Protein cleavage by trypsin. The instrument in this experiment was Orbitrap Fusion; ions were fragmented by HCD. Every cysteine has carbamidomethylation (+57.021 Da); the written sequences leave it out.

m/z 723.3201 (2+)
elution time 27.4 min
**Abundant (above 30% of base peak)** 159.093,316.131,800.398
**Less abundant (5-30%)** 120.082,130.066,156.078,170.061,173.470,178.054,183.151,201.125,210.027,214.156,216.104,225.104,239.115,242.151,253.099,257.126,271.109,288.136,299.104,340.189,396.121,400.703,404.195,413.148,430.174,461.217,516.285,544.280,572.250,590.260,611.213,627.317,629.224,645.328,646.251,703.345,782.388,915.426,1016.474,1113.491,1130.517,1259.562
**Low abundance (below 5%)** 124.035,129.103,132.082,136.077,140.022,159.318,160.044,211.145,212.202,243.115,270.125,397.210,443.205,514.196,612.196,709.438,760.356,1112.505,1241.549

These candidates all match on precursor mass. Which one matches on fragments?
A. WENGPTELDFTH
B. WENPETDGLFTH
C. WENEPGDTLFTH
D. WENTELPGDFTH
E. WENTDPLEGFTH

Select E (WENTDPLEGFTH).

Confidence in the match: firm, 99%
Fragment matches:
ion	m/z
y1	156.078
y2	257.126
y3	404.195
y4	461.217
y5	590.260
y6	703.345
y7	800.398
y7 2+	400.703
y8	915.426
y9	1016.474
y10	1130.517
y11	1259.562
b2	316.131
b3	430.174
b5	646.251
y2-H2O	239.115
y4-H2O	443.205
y5-H2O	572.250
y7-H2O	782.388
y10-H2O	1112.505
y10-NH3	1113.491
y11-H2O	1241.549
b3-NH3	413.148
b4-NH3	514.196
b5-NH3	629.224
a2	288.136
PL-CO internal	183.151
PL internal	211.145
PLE internal	340.189
PLEG internal	397.210
PLEGF internal	544.280
PLEGFT internal	645.328
immonium F	120.082
immonium W	159.093